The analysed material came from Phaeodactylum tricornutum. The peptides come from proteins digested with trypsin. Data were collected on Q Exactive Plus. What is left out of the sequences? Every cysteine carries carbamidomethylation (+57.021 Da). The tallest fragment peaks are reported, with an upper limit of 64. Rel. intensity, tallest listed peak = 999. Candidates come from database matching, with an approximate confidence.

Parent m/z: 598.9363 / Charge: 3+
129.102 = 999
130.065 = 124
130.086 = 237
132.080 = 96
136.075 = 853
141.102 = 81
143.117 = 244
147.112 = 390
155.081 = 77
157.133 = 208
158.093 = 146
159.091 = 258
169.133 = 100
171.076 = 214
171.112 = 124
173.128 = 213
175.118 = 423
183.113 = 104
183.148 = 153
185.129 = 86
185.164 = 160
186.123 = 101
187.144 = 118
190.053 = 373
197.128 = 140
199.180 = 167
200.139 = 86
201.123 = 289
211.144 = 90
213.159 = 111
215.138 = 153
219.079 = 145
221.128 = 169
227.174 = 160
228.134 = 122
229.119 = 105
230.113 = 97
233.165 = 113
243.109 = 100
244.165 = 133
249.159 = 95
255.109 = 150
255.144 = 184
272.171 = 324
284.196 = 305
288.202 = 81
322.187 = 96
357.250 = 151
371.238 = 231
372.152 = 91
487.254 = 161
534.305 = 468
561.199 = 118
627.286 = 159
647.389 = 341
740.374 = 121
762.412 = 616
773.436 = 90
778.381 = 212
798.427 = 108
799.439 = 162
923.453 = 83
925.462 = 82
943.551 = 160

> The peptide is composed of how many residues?
15 residues.

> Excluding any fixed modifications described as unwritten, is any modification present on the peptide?
Yes - acetylation on the N-terminus and oxidation on M1.

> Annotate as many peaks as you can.
m/z 175.118: y1 +R
m/z 272.171: y2 +P
m/z 371.238: y3 +V
m/z 186.123: y3^2+
m/z 534.305: y4 +Y
m/z 647.389: y5 +L
m/z 762.412: y6 +D
m/z 190.053: b1 +[Acetyl]-M[Oxidation]
m/z 561.199: b4 +QNE
m/z 158.093: y1-NH3
m/z 255.144: y2-NH3
m/z 372.152: internal-QNE
m/z 136.075: Imm-Y

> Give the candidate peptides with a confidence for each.
[Acetyl]-M[Oxidation]QNESGDNVDLYVPR - firm